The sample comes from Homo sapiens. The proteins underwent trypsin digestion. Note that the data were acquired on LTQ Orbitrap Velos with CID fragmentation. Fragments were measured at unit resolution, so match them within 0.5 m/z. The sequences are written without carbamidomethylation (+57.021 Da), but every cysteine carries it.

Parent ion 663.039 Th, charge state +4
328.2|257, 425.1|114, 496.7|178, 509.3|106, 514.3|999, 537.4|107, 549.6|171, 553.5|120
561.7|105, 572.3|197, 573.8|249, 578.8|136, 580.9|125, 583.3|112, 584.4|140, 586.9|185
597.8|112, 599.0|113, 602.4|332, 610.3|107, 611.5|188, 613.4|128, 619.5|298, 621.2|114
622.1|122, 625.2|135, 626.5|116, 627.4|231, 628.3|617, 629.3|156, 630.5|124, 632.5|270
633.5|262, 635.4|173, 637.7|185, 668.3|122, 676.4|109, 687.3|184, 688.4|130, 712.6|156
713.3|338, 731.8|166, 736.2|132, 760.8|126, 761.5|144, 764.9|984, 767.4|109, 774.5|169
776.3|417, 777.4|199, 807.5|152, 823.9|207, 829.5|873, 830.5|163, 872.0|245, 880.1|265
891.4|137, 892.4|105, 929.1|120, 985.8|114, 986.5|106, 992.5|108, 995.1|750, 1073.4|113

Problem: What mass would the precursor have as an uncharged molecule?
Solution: 2648.127 Da, calculated as (m/z − 1.00728) × 4.

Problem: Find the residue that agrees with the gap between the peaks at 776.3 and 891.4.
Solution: The residue mass of aspartate (D) is 115.0, which matches the gap of 115.1.

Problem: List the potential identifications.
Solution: HCQLEPDHEGVPEETDDFGEFR[Label:13C(6)] [99%]

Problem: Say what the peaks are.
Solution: 328.2 is y2, 509.3 is b8 2+, 514.3 is y4, 573.8 is b9 2+, 602.4 is b10 2+, 668.3 is b5, 764.9 is b13 2+, 776.3 is y6, 777.4 is y6 isotope, 829.5 is b14 2+, 891.4 is y7, 992.5 is y8, 995.1 is b17 2+

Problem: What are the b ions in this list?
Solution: b5, b8, b9, b10, b13, b14 and b17.